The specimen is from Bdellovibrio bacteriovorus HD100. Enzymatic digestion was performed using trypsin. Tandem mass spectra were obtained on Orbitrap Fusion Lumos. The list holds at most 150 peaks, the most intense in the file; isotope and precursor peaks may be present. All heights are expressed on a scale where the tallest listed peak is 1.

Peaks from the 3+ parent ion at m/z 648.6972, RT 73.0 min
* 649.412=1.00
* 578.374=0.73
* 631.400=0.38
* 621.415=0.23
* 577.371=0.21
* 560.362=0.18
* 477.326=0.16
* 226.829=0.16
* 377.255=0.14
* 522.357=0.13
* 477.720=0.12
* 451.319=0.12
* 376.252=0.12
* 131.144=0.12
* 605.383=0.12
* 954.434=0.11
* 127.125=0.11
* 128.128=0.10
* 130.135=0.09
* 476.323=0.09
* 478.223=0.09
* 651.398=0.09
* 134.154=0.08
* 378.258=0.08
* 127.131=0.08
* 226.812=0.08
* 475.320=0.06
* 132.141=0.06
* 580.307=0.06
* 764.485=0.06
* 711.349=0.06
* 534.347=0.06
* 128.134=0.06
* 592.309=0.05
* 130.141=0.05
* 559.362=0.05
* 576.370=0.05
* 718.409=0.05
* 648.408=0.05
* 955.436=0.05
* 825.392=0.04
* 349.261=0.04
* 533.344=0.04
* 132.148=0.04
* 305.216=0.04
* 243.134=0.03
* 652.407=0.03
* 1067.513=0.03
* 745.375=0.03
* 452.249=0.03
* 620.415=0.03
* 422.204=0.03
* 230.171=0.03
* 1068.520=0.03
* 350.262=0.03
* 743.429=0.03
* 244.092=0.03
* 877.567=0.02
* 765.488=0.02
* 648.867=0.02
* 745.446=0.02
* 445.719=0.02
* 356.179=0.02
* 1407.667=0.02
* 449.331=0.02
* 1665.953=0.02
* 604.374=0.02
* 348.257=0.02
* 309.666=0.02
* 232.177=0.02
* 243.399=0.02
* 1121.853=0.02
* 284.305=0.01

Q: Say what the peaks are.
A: 522.357 y2, 451.319 y1, 131.144 reporter, 954.434 b5, 127.125 reporter, 128.128 reporter, 130.135 reporter, 651.398 y3, 134.154 reporter, 127.131 reporter, 132.141 reporter, 580.307 b2, 764.485 y4, 711.349 b3, 128.134 reporter, 130.141 reporter, 955.436 b5 M+1, 825.392 b4, 132.148 reporter, 305.216 tag ion, 652.407 y3 M+1, 1067.513 b6, 452.249 b1, 1068.520 b6 M+1, 877.567 y5, 765.488 y4 M+1

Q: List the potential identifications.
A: [TMTpro]-M[Oxidation]QMNEIILEAK[TMTpro]
Confidence in the match: 0.99

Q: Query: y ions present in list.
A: y1, y2, y3, y4 and y5.

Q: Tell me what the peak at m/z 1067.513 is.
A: The peak at m/z 1067.513 comes from b6, that is, the first 6 residues (MQMNEI), charge 1+.

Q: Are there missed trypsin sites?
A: Zero.

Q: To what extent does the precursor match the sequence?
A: The deviation from the calculated m/z of 648.6978 is -1.0 ppm.